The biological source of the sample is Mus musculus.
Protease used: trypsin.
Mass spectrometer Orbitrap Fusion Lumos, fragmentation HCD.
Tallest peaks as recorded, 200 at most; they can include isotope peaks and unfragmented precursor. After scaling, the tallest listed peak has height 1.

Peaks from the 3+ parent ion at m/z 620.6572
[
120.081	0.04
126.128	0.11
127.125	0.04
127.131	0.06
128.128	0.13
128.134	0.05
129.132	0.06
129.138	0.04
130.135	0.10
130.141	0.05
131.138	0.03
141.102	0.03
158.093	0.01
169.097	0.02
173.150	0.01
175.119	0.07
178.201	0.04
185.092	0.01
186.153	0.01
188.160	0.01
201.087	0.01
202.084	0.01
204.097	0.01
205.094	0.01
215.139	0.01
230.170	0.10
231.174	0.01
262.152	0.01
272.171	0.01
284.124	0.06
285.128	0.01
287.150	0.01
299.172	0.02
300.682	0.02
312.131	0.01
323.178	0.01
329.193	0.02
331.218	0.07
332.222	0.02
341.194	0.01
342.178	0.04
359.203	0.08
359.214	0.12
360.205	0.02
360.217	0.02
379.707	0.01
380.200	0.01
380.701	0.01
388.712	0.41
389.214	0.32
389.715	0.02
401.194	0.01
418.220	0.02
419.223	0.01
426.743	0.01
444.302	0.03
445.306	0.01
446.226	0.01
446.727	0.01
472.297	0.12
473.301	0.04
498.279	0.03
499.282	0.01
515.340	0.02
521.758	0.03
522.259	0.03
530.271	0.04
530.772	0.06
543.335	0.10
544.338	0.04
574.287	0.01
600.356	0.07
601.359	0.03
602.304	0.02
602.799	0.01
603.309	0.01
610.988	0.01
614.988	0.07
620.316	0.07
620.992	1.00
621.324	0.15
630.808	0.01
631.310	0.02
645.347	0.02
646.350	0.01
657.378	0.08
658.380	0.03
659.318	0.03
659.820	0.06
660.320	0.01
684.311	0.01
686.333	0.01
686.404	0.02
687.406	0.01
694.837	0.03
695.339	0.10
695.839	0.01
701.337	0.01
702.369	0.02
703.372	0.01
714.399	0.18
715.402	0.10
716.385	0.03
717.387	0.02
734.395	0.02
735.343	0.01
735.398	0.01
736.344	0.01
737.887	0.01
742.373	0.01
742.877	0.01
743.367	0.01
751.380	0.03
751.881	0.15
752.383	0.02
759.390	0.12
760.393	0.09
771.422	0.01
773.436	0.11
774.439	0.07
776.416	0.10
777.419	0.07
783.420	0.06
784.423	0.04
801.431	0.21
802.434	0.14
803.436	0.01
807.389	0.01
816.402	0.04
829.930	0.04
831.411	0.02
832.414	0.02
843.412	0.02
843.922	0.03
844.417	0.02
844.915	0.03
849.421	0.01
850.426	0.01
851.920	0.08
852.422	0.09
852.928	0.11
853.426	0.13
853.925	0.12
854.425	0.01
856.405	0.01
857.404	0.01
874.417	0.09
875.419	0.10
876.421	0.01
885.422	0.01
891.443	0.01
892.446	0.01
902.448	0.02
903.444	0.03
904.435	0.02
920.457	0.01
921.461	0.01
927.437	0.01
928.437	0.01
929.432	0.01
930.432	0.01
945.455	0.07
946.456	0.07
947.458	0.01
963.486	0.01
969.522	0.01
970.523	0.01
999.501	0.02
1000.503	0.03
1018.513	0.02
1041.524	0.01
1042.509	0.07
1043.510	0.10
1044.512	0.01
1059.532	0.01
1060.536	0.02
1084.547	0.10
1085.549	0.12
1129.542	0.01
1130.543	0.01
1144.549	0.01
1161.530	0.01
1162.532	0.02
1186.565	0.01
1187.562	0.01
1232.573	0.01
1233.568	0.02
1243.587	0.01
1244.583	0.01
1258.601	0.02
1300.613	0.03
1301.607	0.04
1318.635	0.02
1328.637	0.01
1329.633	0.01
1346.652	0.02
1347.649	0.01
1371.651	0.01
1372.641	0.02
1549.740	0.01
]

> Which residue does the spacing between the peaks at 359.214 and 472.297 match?
A residue mass of 113.084, that of leucine or isoleucine (L/I), matches the observed gap of 113.083.

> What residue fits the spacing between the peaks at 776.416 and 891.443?
The two peaks differ by 115.027; this matches aspartate (D), residue mass 115.027.

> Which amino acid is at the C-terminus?
Arginine, symbol R.

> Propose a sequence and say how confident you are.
{"[TMT6plex]-ELAGGGSPADGGFRPSR": "near certain, 99%"}

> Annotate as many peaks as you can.
120.081 Imm-F | 126.128 reporter | 127.125 reporter | 127.131 reporter | 128.128 reporter | 128.134 reporter | 129.132 reporter | 129.138 reporter | 130.135 reporter | 130.141 reporter | 131.138 reporter | 141.102 int PA-CO | 158.093 y1-NH3 | 169.097 int PA | 175.119 y1 | 185.092 int SP | 202.084 int GGS | 230.170 whole tag | 231.174 whole tag M+1 | 262.152 y2 | 284.124 int PAD | 285.128 int PAD M+1 | 299.172 int LAGG | 323.178 y5-NH3++ | 331.218 a1 | 332.222 a1 M+1 | 341.194 y3-H2O | 342.178 y3-NH3 | 359.203 y3 | 359.214 b1 | 360.205 y3 M+1 | 360.217 b1 M+1 | 379.707 y7-H2O++ | 380.200 y7-NH3++ | 380.701 y7-NH3++ M+1 | 388.712 y7++ | 389.214 y7++ M+1 | 389.715 y7++ M+2 | 418.220 int GGFR | 419.223 int GGFR M+1 | 444.302 a2 | 445.306 a2 M+1 | 446.226 y8++ | 472.297 b2 | 473.301 b2 M+1 | 498.279 y4-NH3 | 499.282 y4-NH3 M+1 | 515.340 a3 | 521.758 y10-NH3++ | 522.259 y10-NH3++ M+1 | 530.271 y10++ | 543.335 b3 | 544.338 b3 M+1 | 600.356 b4 | 601.359 b4 M+1 | 630.808 y13++ | 645.347 y5-NH3 | 646.350 y5-NH3 M+1 | 657.378 b5 | 658.380 b5 M+1 | 659.318 y14++ | 686.404 a6 | 687.406 a6 M+1 | 694.837 y15++ | 702.369 y6-NH3 | 703.372 y6-NH3 M+1 | 714.399 b6 | 715.402 b6 M+1 | 742.373 b14-H2O++ | 742.877 b14-NH3++ | 751.380 b14++ | 759.390 y7-NH3 | 760.393 y7-NH3 M+1 | 773.436 a7 | 774.439 a7 M+1 | 776.416 y7 | 777.419 y7 M+1 | 783.420 b7-H2O | 784.423 b7-H2O M+1 | 801.431 b7 | 802.434 b7 M+1 | 803.436 b7 M+2 | 874.417 y8-NH3 | 891.443 y8 | 892.446 y8 M+1 | 945.455 y9-NH3 | 946.456 y9-NH3 M+1 | 947.458 y9-NH3 M+2 | 969.522 b9 | 970.523 b9 M+1 | 1041.524 y10-H2O | 1042.509 y10-NH3 | 1059.532 y10 | 1084.547 b10 | 1085.549 b10 M+1 | 1129.542 y11-NH3 | 1130.543 y11-NH3 M+1 | 1186.565 y12-NH3 | 1187.562 y12-NH3 M+1 | 1243.587 y13-NH3 | 1244.583 y13-NH3 M+1 | 1300.613 y14-NH3 | 1301.607 y14-NH3 M+1 | 1371.651 y15-NH3